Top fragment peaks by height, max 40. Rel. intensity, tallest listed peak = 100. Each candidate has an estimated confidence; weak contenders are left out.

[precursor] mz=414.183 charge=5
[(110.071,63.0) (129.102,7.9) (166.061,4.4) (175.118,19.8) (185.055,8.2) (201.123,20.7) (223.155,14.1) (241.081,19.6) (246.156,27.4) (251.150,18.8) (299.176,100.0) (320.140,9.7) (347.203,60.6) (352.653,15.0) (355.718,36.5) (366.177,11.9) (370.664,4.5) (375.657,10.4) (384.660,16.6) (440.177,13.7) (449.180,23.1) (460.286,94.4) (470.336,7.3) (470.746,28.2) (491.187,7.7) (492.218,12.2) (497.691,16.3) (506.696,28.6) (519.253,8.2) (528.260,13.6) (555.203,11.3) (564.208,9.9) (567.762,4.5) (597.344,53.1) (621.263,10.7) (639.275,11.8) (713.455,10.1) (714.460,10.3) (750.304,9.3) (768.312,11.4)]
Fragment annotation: 175.118 y1 +R, 246.156 y2 +A, 347.203 y3 +T, 460.286 y4 +I, 597.344 y5 +H, 299.176 y5++, 355.718 y6++ +I, 470.746 y8++ +DD, 528.260 y9++ +D, 639.275 b5, 320.140 b5++, 768.312 b6 +E, 384.660 b6++, 449.180 b7++ +E, 506.696 b8++ +D, 564.208 b9++ +D, 519.253 y9-H2O++, 492.218 b4-H2O, 621.263 b5-H2O, 750.304 b6-H2O, 375.657 b6-H2O++, 440.177 b7-H2O++, 497.691 b8-H2O++, 555.203 b9-H2O++, 223.155 int(IH-CO), 251.150 int(IH), 366.177 int(DIH), 110.071 imm H
Top candidate: HKDEEEEDDDDIHITAR
ID confidence: high, 99%
PTMs: none
Molecular formula: C83H127N25O37
Protein: Aspartate-rich protein 1 (DRICH1, Q6PGQ1)
Protein's organism: Homo sapiens
Measured neutral mass: 2065.879 Da

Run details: This one is from Homo sapiens. The protease used was trypsin. The fragmentation method was HCD.